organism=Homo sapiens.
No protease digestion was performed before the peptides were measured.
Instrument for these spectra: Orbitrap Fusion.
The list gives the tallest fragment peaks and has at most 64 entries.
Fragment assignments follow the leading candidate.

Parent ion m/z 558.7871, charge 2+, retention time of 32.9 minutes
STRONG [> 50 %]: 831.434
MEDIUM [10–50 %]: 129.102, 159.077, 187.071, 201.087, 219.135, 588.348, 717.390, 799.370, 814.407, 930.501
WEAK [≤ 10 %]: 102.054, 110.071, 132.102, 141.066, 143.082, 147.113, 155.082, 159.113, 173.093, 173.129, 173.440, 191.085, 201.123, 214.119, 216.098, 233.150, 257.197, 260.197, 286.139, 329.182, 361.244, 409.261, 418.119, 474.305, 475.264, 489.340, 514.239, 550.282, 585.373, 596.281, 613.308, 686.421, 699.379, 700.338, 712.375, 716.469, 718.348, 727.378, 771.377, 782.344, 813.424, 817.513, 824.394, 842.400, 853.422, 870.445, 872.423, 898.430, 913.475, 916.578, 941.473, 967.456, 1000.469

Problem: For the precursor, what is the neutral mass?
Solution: 1115.560 Da = 2 × (m/z − 1.00728).

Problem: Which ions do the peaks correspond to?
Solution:
132.102 → y1 +I
219.135 → y2 +S
474.305 → y4 +RV
588.348 → y5 +N
717.390 → y6 +E
831.434 → y7 +N
930.501 → y8 +V
187.071 → b2 +GE
286.139 → b3 +V
799.370 → b7
898.430 → b8 +V
201.123 → y2-H2O
699.379 → y6-H2O
813.424 → y7-H2O
814.407 → y7-NH3
913.475 → y8-NH3
782.344 → b7-NH3
967.456 → b9-H2O
159.077 → a2
771.377 → a7
870.445 → a8
214.119 → internal-VN
514.239 → internal-NENR
102.054 → imm. E

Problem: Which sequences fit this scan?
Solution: GEVNENRVSI
Probability: 99%
Apparently also in the isolation window: AEVTNIKKTL, 2+, precursor 558.84. Ions: b2 201.087, y2 233.150, y3 361.244, y4 489.340, y6 716.469, y7 817.513, y8 916.578